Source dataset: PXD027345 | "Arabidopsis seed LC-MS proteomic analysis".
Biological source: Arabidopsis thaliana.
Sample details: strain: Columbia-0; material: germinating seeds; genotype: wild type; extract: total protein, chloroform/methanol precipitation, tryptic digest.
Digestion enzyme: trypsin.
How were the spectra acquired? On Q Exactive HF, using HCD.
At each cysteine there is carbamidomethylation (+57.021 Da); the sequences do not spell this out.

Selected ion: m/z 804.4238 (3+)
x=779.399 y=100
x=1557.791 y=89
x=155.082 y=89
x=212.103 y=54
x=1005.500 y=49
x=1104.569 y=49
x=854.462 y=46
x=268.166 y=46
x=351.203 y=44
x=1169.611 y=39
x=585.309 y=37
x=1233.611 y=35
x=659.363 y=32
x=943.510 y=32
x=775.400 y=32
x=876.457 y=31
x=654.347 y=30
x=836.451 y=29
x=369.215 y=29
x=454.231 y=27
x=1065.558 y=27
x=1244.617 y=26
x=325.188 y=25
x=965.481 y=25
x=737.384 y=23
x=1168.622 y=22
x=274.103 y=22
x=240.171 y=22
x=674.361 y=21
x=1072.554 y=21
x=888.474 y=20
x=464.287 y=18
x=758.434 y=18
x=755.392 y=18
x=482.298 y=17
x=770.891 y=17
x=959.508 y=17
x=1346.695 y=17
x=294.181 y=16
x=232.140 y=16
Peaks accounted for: y13(2+) 779.399, y13 1557.791, b2 155.082, y8 1005.500, y9 1104.569, b9 854.462, b3 268.166, b4-H2O 351.203, y10 1233.611, y7 876.457, b7 654.347, b9-H2O 836.451, b4 369.215, int. PNLE 454.231, b11 1065.558, int. PNL 325.188, y17(2+) 965.481, b8-H2O 737.384, int. GDT 274.103, a3 240.171, y5 674.361, y19(2+) 1072.554, b5-H2O 464.287, b8 755.392, b5 482.298, y13-NH3(2+) 770.891, y11 1346.695, y2 294.181
Best match: PGITLGDTVPNLEVETTHDKFK
Certainty: 99%
Other possibilities: none
PTMs: none | Formula: C107H171N27O36 | Calculated mass: 2410.2380 Da | Backbone bonds with an ion: 14 of 21 | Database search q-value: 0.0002 | Order taken from the database: P1-G2, G6-D7, P10-N11, H18-K20, F21-K22
Probably mixed in: NPRPFYLAGNNPQGQVWLQGR/3 at m/z 804.75, with b2 212.103, y2 232.140, y5 659.363, y6 758.434, b7 888.474, y8 943.510, b8 959.508, y10 1168.622, b11 1244.617